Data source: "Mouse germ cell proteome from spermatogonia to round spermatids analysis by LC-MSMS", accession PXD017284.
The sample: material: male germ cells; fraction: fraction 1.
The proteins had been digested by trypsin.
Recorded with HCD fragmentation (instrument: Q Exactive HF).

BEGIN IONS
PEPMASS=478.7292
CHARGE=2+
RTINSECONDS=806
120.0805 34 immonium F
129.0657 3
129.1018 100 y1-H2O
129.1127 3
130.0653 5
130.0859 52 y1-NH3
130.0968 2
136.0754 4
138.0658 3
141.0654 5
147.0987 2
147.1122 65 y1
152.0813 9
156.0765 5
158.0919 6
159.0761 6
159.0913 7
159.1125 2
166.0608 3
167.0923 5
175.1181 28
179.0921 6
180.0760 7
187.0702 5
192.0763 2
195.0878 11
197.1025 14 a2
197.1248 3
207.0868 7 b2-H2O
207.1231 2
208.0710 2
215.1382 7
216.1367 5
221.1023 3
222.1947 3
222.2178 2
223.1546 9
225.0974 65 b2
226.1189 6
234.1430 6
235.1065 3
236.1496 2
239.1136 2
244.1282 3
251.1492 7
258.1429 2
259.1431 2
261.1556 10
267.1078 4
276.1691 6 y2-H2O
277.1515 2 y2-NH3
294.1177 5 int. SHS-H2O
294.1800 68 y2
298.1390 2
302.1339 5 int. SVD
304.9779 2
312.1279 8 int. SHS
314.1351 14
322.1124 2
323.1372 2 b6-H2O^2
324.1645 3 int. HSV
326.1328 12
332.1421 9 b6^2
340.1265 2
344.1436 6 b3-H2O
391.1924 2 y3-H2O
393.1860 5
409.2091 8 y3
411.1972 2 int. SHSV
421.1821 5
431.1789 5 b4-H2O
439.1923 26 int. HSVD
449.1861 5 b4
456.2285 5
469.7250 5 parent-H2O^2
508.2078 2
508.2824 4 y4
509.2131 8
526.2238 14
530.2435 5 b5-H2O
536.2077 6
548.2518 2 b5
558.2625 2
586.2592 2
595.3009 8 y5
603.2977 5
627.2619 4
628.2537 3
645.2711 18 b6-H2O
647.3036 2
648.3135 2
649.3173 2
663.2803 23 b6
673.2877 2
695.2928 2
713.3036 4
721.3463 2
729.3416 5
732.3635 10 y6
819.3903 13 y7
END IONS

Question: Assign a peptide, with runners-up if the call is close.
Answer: HSHSVDFK 0.99

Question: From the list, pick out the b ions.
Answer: b2, b4, b5 and b6.

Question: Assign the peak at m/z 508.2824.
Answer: The peak at m/z 508.2824 belongs to y4, i.e. the last 4 residues (VDFK), charge 1+.